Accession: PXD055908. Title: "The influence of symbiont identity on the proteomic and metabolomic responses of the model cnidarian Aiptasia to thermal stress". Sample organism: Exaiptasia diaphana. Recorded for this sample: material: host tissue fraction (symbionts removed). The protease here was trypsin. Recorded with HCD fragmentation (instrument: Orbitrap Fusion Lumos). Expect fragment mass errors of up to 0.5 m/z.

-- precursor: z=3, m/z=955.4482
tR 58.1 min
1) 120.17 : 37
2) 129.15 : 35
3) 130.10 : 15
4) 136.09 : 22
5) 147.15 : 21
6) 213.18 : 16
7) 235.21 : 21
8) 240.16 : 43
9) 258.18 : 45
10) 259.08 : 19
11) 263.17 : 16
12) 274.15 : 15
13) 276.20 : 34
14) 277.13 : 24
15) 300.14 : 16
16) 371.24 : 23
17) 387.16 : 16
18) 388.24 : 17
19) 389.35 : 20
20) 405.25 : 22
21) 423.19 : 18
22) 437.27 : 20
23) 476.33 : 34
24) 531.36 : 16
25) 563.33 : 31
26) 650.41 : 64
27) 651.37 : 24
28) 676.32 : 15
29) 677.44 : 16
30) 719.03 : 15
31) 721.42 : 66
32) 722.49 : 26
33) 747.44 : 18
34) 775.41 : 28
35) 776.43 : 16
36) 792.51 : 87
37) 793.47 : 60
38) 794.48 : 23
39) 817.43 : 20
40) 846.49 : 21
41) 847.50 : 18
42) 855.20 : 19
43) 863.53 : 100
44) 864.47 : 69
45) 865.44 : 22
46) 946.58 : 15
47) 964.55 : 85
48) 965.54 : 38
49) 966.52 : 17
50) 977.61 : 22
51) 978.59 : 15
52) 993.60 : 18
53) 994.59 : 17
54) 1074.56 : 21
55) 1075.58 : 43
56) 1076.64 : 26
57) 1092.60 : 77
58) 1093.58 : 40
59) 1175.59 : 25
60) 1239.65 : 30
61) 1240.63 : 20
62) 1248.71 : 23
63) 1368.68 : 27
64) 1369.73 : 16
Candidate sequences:
1) EKLC(cam)YVALDFEQEM(ox)QTAAASSSLEK: confident, 99%
Modified residues: carbamidomethylation on C4 and oxidation on M14 | Calculated monoisotopic mass: 2863.3256 Da | Source protein: Actin (A0A913Y8A7) | Location: 215-239 | Protein's organism: Exaiptasia diaphana | Neutral mass: 2863.323 Da
Fragment matches:
147.15 → y1
276.20 → y2
389.35 → y3
476.33 → y4
563.33 → y5
650.41 → y6
721.42 → y7
792.51 → y8
863.53 → y9
964.55 → y10
258.18 → b2
371.24 → b3
531.36 → b4
977.61 → b8
129.15 → y1-H2O
946.58 → y10-H2O
240.16 → b2-H2O
775.41 → b6-H2O or y8-NH3
846.49 → b7-H2O or y9-NH3
1074.56 → b9-H2O or y11-H2O
1075.58 → b9-NH3 or y11-NH3
1092.60 → y11 or b9
1239.65 → y12 or b10
1368.68 → y13 or b11
120.17 → immonium F
136.09 → immonium Y
651.37 → y6 iso1
722.49 → y7 iso1
965.54 → y10 iso1
978.59 → b8 iso1